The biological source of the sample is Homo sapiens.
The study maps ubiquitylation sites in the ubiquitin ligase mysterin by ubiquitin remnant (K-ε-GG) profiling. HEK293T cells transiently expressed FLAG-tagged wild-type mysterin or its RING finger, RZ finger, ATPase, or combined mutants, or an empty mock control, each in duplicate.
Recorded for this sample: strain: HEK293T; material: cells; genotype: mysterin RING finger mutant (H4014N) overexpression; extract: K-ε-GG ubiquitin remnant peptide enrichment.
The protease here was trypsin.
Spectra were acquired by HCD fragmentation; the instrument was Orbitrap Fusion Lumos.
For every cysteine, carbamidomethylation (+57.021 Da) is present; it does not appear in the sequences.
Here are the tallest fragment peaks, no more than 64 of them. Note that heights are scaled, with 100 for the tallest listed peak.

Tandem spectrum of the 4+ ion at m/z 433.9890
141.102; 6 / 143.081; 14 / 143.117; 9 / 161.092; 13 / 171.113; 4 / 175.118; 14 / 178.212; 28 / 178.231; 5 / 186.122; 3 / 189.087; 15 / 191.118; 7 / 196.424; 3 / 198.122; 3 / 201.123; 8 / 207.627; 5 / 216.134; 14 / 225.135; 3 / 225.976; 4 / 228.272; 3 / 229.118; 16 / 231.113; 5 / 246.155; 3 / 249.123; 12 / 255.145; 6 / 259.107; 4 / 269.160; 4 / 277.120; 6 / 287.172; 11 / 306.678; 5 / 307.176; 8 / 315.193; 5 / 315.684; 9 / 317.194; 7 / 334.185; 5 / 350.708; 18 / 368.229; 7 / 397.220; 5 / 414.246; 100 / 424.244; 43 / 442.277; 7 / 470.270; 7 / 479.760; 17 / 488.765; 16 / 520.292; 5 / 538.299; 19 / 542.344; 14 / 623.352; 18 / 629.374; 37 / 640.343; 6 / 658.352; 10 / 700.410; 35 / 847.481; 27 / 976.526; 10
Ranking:
1) STGK[GG]GIVEFASKPAAR: 99%
PTMs: a diglycine remnant of ubiquitin on K4; Calculated monoisotopic mass: 1731.9268 Da; Error: +0.1 ppm; Cleavages seen: 12 of 15; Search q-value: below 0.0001; Organism: Homo sapiens
Annotated peaks: 143.081 int. AA, 143.117 int. GI-CO, 161.092 a2, 171.113 int. GI, 175.118 y1, 189.087 b2, 198.122 int. SK-H2O, 201.123 int. VE-CO, 207.627 y4++, 216.134 int. SK, 229.118 int. VE, 246.155 y2, 249.123 int. EF-CO, 259.107 int. EF-H2O, 269.160 int. ASK-H2O, 277.120 int. EF, 287.172 int. ASK, 306.678 y6-NH3++, 315.193 y6++, 317.194 y3, 350.708 y7++, 368.229 int. KPAA, 397.220 y4-NH3, 414.246 y4, 424.244 y8++, 470.270 int. GK[GG]GI, 479.760 y9-H2O++, 488.765 y9++, 538.299 y10++, 542.344 y5, 623.352 y12++, 629.374 y6, 640.343 b6-H2O, 658.352 b6, 700.410 y7, 847.481 y8, 976.526 y9